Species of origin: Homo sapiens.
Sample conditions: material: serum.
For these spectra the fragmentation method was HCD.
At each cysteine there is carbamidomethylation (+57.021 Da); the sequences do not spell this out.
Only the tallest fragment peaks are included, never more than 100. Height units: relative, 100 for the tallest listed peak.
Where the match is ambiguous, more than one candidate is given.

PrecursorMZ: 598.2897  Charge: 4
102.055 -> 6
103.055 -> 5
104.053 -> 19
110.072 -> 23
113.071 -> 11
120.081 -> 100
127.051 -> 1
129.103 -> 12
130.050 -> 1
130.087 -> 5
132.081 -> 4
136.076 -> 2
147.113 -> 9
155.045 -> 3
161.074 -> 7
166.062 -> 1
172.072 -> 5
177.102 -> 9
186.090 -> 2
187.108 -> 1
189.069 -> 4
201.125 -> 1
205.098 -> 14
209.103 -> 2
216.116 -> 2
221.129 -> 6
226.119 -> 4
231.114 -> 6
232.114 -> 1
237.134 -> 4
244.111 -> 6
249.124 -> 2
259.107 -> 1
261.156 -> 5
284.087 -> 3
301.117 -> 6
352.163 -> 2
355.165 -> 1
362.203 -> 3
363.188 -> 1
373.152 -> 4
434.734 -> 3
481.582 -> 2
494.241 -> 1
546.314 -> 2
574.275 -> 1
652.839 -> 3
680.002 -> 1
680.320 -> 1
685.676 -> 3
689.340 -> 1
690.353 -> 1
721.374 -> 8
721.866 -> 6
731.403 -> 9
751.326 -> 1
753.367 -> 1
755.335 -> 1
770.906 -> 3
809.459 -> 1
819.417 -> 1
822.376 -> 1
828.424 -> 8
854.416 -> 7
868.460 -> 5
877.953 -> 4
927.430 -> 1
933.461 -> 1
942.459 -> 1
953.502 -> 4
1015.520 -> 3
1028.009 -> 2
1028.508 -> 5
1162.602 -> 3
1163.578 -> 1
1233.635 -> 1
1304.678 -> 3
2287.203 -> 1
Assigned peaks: 102.055: E immonium, 104.053: M immonium, 110.072: H immonium, 120.081: F immonium, 129.103: y1-H2O, 130.087: y1-NH3, 147.113: y1, 161.074: internal-GM-CO, 172.072: internal-GN, 177.102: a2, 189.069: internal-GM, 205.098: b2, 209.103: internal-HA, 237.134: internal-VH, 261.156: y2, 301.117: internal-GNE, 352.163: internal-DVH, 362.203: y3, 434.734: y8++, 546.314: y5, 652.839: y12++, 685.676: y19+++, 721.374: y13++, 731.403: y7, 770.906: y14++, 819.417: y15-H2O++, 828.424: y15++, 868.460: y8, 877.953: y16++, 933.461: y17-H2O++, 942.459: y17++, 1015.520: y9, 1028.009: y19++, 1162.602: y10, 1233.635: y11, 1304.678: y12
Plausible peptides:
  FGMGNEVDVHAAFFHGQALTNK, probability 0.99
Mods: none; Molecular formula: C107H156N30O31S; Calculated monoisotopic mass: 2389.1273 Da; Error: +1.0 ppm; Bonds covered: 17 of 21; Organism: Homo sapiens; Measured neutral mass: 2389.130 Da